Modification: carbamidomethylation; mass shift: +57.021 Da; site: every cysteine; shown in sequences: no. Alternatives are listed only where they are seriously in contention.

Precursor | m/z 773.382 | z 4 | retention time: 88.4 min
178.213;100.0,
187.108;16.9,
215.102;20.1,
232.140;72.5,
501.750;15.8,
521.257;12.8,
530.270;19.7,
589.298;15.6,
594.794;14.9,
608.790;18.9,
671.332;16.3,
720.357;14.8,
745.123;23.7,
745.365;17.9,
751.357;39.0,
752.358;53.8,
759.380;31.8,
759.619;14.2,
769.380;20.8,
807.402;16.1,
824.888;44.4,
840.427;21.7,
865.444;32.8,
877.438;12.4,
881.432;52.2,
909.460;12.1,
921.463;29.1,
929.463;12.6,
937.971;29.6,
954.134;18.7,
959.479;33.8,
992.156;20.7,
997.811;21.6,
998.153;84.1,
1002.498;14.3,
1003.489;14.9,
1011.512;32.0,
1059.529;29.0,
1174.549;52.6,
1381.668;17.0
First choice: VDDK(+114.04)VNFHFILFNNVDGHLYELDGR
Probability: 0.99
Modified residues: a diglycine remnant of ubiquitin on K4; Calculated mass: 3089.4995 Da; Explained intensity: 65%; Backbone bonds with an ion: 19 of 24; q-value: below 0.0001; From protein: Ubiquitin carboxyl-terminal hydrolase isozyme L1 (UCHL1, P09936); Taxon: Homo sapiens
Peak labels: 232.140 [y2], 589.298 [y5], 752.358 [y6], 865.444 [y7], 1002.498 [y8], 501.750 [y8²⁺], 1059.529 [y9], 530.270 [y9²⁺], 1174.549 [y10], 751.357 [y13²⁺], 824.888 [y14²⁺], 881.432 [y15²⁺], 937.971 [y16²⁺], 1011.512 [y17²⁺], 720.357 [y18³⁺], 769.380 [y19³⁺], 807.402 [y20³⁺], 840.427 [y21³⁺], 959.479 [y23³⁺], 997.811 [y24³⁺], 215.102 [b2], 671.332 [b5], 608.790 [b9²⁺], 909.460 [b14²⁺], 521.257 [y9-H2O²⁺], 929.463 [y16-NH3²⁺], 187.108 [a2]

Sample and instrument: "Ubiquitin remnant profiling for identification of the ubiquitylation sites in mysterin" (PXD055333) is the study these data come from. The sample was obtained from Homo sapiens. The protease used was trypsin. The measurements used Orbitrap Fusion Lumos as the mass spectrometer and HCD for fragmentation.